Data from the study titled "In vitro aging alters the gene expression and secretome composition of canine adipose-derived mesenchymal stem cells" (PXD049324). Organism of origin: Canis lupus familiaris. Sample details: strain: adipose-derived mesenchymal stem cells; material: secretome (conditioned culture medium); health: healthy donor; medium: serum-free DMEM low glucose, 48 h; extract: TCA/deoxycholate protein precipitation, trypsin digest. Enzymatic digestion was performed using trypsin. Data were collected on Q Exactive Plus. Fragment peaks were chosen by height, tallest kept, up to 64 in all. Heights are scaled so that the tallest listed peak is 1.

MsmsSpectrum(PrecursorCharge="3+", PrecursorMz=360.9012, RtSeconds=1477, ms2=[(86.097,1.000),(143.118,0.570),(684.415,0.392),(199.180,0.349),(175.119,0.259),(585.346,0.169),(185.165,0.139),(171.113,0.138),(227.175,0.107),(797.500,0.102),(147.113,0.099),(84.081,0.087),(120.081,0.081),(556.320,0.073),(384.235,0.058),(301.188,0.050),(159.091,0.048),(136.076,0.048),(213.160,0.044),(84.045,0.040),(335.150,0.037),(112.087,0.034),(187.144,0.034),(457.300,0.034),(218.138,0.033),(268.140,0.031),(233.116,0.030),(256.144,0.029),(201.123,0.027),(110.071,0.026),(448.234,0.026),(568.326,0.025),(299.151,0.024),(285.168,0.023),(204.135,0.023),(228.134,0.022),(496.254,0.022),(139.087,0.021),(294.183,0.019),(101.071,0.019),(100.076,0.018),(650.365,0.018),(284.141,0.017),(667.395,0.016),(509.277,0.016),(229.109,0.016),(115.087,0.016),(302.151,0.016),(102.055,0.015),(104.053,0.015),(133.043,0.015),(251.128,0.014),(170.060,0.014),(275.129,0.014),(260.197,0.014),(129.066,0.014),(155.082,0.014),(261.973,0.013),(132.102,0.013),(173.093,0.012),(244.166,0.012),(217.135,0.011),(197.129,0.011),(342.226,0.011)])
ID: AVIIVQRPGK - low; else AVLIVQRPGK - low
Fragment matches under the best match: 86.097 is imm L/I, 143.118 is a2, 684.415 is y6, 199.180 is int. II-CO, 585.346 is y5, 185.165 is int. VI-CO, 171.113 is b2, 227.175 is int. II, 797.500 is y7, 147.113 is y1, 84.081 is imm K-NH3, 384.235 is int. VQR, 301.188 is y3, 213.160 is int. VI, 84.045 is imm Q-NH3, 112.087 is imm R-NH3, 568.326 is y5-NH3, 285.168 is int. QR, 204.135 is y2, 228.134 is int. VQ, 101.071 is imm Q, 667.395 is y6-NH3, 155.082 is int. PG